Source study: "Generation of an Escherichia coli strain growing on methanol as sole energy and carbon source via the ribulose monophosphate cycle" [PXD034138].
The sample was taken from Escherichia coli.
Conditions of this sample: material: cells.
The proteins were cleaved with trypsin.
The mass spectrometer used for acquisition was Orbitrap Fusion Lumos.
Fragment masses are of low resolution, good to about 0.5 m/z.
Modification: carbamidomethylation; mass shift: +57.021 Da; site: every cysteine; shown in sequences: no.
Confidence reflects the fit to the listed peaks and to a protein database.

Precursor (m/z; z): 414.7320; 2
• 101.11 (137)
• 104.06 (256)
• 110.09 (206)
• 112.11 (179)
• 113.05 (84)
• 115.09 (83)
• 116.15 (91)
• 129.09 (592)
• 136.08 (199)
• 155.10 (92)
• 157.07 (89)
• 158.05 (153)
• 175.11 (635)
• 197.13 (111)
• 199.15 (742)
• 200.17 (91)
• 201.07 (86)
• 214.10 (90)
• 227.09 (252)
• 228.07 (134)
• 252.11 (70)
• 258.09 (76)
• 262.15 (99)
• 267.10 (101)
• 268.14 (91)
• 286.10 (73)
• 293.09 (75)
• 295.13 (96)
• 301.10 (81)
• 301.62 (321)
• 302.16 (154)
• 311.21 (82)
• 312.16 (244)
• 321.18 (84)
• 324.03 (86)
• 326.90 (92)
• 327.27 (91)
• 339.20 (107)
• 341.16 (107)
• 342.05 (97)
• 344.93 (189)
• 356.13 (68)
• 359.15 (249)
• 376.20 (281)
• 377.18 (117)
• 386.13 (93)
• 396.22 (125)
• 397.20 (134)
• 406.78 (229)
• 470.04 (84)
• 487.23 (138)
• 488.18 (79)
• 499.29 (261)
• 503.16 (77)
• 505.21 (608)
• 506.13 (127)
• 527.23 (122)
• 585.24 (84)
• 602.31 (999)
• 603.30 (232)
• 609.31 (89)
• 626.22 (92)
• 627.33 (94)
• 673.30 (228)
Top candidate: LLPENSR (secure, 99%)
Molecular formula: C35H61N11O12; Monoisotopic mass: 827.4501 Da; Matched intensity: 44%; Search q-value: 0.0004; Stretches of unproven order: none
Interpreted peaks:
  175.11 y1
  262.15 y2
  376.20 y3
  505.21 y4
  602.31 y5
  301.62 y5 2+
  227.09 b2
  157.07 y1-H2O
  158.05 y1-NH3
  359.15 y3-NH3
  487.23 y4-H2O
  585.24 y5-NH3
  199.15 a2
  506.13 y4 M+1
  603.30 y5 M+1